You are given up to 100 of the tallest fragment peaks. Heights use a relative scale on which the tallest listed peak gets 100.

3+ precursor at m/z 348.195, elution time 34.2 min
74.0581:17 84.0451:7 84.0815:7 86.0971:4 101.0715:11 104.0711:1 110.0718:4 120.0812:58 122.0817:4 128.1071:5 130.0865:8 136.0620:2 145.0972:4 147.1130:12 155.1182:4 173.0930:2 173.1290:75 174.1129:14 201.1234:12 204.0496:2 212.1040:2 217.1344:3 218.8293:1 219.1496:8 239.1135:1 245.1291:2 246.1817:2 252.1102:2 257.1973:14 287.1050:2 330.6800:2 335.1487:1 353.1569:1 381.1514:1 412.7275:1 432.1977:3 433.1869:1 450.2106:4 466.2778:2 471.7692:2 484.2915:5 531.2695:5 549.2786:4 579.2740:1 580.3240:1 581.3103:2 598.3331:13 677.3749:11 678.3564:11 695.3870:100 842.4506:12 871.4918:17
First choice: TVFPNHTVK
Confidence: high
PTMs: none
Calculated monoisotopic mass: 1041.5607 Da
Share of listed intensity explained: 73%
Cleavages seen: 6 of 8
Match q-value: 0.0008
Neutral mass: 1041.563 Da
Order taken from the database: T1-V2, H6-T7
Assigned peaks: immonium K-NH3 (84.0815), immonium H (110.0718), immonium F (120.0812), y1-NH3 (130.0865), y1 (147.1130), a2 (173.1290), b2 (201.1234), PN internal (212.1040), FP-CO internal (217.1344), HT internal (239.1135), FP internal (245.1291), y2 (246.1817), NH internal (252.1102), NHT-H2O internal (335.1487), NHT internal (353.1569), y7-H2O²⁺ (412.7275), PNHT internal (450.2106), y4-H2O (466.2778), y4 (484.2915), PNHTV internal (549.2786), y5-H2O (580.3240), y5-NH3 (581.3103), y5 (598.3331), y6-H2O (677.3749), y6-NH3 (678.3564), y6 (695.3870), y7 (842.4506)

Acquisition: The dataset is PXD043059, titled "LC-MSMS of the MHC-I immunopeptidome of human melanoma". The biological source of the sample is Homo sapiens. Sample details: extract: MHC class I immunoprecipitated peptides. The peptides went into the measurement without being digested by a protease. Mass spectrometer used: orbitrap.